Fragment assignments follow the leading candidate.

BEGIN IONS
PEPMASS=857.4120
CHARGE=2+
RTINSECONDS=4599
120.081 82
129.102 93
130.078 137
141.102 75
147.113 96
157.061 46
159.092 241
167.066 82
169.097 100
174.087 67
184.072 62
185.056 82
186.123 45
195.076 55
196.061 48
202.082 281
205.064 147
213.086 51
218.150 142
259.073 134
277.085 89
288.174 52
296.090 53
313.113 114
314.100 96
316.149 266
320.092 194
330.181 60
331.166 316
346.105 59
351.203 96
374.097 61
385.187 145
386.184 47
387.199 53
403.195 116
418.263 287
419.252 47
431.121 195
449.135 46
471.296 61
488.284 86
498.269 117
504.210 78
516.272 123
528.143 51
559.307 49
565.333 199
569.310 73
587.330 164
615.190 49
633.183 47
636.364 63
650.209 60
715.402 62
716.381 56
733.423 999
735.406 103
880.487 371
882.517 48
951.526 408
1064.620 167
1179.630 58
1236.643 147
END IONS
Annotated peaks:
120.081: immonium F
129.102: y1-18
141.102: int. PA-28
147.113: y1
169.097: int. PA
174.087: a2
184.072: b2-18
185.056: b2-17
202.082: b2
205.064: int. M[Oxidation]G
218.150: y2
259.073: int. EM[Oxidation]-18
277.085: int. EM[Oxidation]
313.113: b3-18
314.100: b3-17
320.092: int. M[Oxidation]GD
387.199: int. AFPA
403.195: int. PAFS
418.263: y4
449.135: int. EM[Oxidation]GD
565.333: y5
633.183: b6-17
636.364: y6
650.209: b6
715.402: y7-18
733.423: y7
880.487: y8
951.526: y9
1064.620: y10
1179.630: y11
1236.643: y12
Proposed sequence: NSEM[Oxidation]GDIAFPAFSLAK, 0.99
Modifications: oxidation on M4 | Elemental formula: C76H116N18O25S | Explained intensity: 61% | Backbone bonds with an ion: 12 of 15 | Species: Streptococcus pneumoniae | Measured neutral mass: 1712.809 Da

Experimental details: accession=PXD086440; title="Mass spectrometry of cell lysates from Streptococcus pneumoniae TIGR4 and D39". Organisms in this study: Streptococcus pneumoniae TIGR4 and Streptococcus pneumoniae D39. The digesting enzyme was trypsin. The instrument was Q Exactive HF.